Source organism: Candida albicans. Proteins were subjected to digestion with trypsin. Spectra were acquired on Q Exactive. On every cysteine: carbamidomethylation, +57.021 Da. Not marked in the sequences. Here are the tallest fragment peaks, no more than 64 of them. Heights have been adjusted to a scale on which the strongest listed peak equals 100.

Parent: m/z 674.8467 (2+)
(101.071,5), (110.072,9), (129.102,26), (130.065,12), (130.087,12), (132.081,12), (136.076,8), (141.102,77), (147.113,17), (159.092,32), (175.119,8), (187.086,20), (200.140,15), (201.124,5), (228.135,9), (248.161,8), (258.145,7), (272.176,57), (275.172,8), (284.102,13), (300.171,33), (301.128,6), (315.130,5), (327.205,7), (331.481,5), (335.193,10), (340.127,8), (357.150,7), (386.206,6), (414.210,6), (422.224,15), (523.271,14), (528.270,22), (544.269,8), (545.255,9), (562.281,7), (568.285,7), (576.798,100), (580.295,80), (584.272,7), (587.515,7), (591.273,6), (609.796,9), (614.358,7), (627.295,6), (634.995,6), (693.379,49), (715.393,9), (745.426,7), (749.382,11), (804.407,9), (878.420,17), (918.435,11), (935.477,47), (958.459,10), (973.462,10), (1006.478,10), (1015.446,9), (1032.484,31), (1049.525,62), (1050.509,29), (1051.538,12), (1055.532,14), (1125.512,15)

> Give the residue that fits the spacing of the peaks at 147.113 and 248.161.
Peak-to-peak difference 101.048; matches threonine (T), residue mass 101.048.

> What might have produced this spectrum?
LWNNQLGTSSTK
Posterior probability: 0.99

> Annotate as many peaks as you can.
101.071 immonium Q | 129.102 y1-H2O | 130.087 y1-NH3 | 147.113 y1 | 159.092 immonium W | 248.161 y2 | 272.176 a2 | 300.171 b2 | 301.128 internal-WN | 335.193 y3 | 357.150 internal-NNQ | 414.210 b3 | 422.224 y4 | 523.271 y5 | 562.281 y6-H2O | 580.295 y6 | 609.796 y11-NH3²⁺ | 693.379 y7 | 804.407 y8-NH3 | 935.477 y9 | 1032.484 y10-NH3 | 1049.525 y10

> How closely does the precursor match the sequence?
Calculation gives m/z 674.8464, hence an error of +0.4 ppm.